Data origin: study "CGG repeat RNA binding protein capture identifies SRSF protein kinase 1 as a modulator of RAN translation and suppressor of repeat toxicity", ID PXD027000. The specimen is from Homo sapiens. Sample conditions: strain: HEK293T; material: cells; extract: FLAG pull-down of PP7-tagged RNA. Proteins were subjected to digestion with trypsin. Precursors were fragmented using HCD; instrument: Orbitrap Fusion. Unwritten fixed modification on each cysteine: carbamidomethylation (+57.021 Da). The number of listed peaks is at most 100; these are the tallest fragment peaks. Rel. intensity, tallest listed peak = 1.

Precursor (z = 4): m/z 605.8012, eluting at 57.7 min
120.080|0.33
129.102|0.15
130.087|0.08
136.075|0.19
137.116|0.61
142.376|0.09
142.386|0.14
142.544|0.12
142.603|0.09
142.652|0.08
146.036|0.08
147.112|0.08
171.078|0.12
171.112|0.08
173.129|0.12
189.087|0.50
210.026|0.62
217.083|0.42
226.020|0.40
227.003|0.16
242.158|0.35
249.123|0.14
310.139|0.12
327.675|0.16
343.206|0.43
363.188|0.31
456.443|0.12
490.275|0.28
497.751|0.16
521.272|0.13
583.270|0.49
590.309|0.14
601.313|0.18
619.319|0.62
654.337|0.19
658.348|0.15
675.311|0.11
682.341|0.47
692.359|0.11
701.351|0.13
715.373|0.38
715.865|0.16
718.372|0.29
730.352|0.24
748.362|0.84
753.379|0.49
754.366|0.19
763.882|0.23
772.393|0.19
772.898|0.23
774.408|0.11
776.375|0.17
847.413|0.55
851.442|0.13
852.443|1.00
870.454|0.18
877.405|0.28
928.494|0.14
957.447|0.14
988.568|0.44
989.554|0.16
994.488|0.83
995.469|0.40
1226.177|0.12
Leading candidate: ADR(+10)ETVAVK(+8)PTENNEEEFTSK(+8)
Reliability: very strong, 99%
Modified residues: a heavy SILAC label on R3, a heavy SILAC label on K9 and a heavy SILAC label on K21 | Molecular formula: C82[13C]18H160N20[15N]8O40 | Precursor error: +1.8 ppm | Backbone bonds with an ion: 13 of 20 | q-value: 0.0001 | From protein: Eukaryotic translation initiation factor 5B (EIF5B, O60841) | Position in protein: 74-94 | Species: Homo sapiens
Matched peaks: y(2) at 242.158 | y(3) at 343.206 | y(4) at 490.275 | y(5) at 619.319 | y(6) at 748.362 | y(7) at 877.405 | b(5) at 583.270 | b(6) at 682.341 | b(7) at 753.379 | b(8) at 852.443 | b(9) at 988.568 | b(12)++ at 658.348 | b(13)++ at 715.373 | b(14)++ at 772.393 | y(1)-H2O at 137.116 | y(5)-H2O at 601.313 | y(6)-H2O at 730.352 | b(14)-NH3++ at 763.882 | b(17)-NH3++ at 957.447 | internal TS-H2O at 171.078 | internal VA at 171.112 | internal TS at 189.087 | internal FT at 249.123 | imm. F at 120.080 | b(14)++ 13C at 772.898